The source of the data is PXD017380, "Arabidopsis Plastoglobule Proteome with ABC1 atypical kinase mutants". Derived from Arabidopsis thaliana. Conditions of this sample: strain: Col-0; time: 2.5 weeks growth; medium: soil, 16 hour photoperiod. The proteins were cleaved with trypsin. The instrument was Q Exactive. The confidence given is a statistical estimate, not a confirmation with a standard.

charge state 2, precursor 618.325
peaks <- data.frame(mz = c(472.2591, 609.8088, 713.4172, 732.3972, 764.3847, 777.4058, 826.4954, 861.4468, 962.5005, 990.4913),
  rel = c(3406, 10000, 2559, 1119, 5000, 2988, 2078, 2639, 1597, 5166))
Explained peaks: y6 = 764.3847, b4 = 472.2591, b6 = 732.3972, b7 = 861.4468, b8 = 990.4913, a8 = 962.5005, precursor-NH3^2+ = 609.8088
Peptide matches:
1. RLSDFLEEAR | 0.90
Monoisotopic mass: 1234.6306 Da; Matched intensity: 79%; Cleavages seen: 4 of 9